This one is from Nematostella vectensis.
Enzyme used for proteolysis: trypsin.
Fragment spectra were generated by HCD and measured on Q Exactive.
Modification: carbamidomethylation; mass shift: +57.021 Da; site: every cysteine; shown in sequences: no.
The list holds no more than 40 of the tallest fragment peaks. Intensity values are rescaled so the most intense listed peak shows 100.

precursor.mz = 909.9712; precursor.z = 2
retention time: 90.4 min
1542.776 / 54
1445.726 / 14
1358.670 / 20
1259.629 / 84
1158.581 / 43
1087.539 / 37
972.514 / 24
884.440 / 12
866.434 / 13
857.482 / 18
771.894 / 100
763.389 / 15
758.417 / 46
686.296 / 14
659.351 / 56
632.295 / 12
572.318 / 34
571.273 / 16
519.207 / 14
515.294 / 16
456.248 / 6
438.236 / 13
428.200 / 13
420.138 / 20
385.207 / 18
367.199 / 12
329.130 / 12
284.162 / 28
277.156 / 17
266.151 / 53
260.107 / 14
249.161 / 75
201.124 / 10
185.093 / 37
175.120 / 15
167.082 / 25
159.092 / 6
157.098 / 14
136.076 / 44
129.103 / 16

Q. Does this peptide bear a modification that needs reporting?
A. Nope.

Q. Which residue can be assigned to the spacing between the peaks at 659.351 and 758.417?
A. Gap of 99.066 observed, consistent with residue mass 99.068 for valine (V).

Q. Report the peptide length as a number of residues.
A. Number of residues: 18.

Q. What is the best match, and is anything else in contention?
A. YIPSVTADDVVSGPSGVR
Confidence in the match: 0.99
Also possible: none

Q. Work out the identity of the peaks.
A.
* 175.120 = y1
* 515.294 = y5
* 572.318 = y6
* 659.351 = y7
* 758.417 = y8
* 857.482 = y9
* 972.514 = y10
* 1087.539 = y11
* 1158.581 = y12
* 1259.629 = y13
* 1445.726 = y15
* 1542.776 = y16
* 771.894 = y16 2+
* 277.156 = b2
* 571.273 = y12-NH3 2+
* 763.389 = y16-NH3 2+
* 249.161 = a2
* 129.103 = GV-CO internal
* 157.098 = GV internal
* 167.082 = PS-H2O internal
* 185.093 = PS internal
* 201.124 = VT internal
* 266.151 = PSV-H2O internal
* 284.162 = PSV internal
* 385.207 = PSVT internal
* 456.248 = PSVTA internal
* 136.076 = Y immonium

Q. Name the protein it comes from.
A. L-2-hydroxyglutarate dehydrogenase, mitochondrial (v1g172254, A7SMW7), residues 381 to 398.